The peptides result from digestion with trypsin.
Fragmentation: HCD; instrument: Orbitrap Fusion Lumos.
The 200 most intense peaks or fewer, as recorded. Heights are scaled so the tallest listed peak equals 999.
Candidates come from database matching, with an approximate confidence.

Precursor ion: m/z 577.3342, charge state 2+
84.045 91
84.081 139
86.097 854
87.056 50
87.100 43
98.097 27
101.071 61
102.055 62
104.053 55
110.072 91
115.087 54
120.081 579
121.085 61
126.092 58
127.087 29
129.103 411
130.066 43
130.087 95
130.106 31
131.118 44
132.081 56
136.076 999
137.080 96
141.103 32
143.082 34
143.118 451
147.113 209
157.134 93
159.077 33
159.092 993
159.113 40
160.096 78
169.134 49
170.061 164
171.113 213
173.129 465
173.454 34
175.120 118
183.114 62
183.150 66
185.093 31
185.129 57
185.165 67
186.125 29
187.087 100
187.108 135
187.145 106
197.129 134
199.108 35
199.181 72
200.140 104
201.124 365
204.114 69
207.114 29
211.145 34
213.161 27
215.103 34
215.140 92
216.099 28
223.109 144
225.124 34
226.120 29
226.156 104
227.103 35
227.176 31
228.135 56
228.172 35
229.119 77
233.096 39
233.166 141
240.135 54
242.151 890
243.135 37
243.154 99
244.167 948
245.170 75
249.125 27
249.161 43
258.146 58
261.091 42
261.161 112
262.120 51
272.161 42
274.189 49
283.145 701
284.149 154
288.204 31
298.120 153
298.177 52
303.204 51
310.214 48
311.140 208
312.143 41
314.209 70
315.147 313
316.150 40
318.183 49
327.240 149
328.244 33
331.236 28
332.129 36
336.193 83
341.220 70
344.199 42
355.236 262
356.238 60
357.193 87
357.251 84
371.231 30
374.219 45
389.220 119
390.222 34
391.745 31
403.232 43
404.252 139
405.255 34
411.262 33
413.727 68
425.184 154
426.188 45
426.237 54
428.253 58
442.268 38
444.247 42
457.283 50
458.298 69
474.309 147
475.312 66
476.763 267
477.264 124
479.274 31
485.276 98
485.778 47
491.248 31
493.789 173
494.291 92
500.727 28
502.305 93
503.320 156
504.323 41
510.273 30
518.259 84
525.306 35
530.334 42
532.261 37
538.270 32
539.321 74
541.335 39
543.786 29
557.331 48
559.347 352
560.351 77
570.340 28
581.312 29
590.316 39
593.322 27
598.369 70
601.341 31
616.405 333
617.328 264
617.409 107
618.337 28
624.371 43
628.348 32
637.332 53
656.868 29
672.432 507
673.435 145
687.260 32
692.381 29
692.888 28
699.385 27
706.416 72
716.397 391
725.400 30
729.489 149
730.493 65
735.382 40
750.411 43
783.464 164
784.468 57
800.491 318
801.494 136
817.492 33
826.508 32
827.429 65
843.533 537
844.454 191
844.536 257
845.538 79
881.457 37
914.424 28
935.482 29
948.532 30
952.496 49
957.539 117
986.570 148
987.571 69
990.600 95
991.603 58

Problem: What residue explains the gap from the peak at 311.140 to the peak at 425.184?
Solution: It works out to 114.044, which fits asparagine (N) (residue mass 114.043).

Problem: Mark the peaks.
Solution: y1 +K 147.113 | y3 +GV 303.204 | y4 +T 404.252 | y5 +V 503.320 | y6 +L 616.405 | y7 +I 729.489 | y8 +N 843.533 | y9 +F 990.600 | b2 +YF 311.140 | b3 +N 425.184 | b4 +I 538.270 | y1-H2O 129.103 | y1-NH3 130.087 | y2-H2O 228.172 | y8-NH3 826.508 | a2 283.145 | a4 510.273 | internal VTG-H2O 240.135 | internal VTG 258.146 | internal LVT 314.209 | internal NIL 341.220 | internal LVTG 371.231 | imm K-NH3 84.081 | imm L/I 86.097 | imm N 87.056 | imm F 120.081 | imm Y 136.076 | imm L/I 13C 87.100 | imm F 13C 121.085 | y1-H2O 13C 130.106 | imm Y 13C 137.080 | a2 13C 284.149 | b2 13C 312.143 | y4 13C 405.255 | b3 13C 426.188 | y5 13C 504.323 | y6 13C 617.409 | y7 13C 730.493 | y8 13C 844.536 | y8 13C2 845.538 | y9 13C 991.603

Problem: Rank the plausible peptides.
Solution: YFNILVTGVK
Confidence in the match: 99%

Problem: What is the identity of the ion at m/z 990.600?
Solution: Ion y9 is the peak at m/z 990.600: the last 9 residues (FNILVTGVK), charge 1+.

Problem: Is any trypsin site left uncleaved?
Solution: No.

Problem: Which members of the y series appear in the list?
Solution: y1, y3, y4, y5, y6, y7, y8 and y9.

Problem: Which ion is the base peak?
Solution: m/z 136.076 = imm Y; the immonium ion of tyrosine.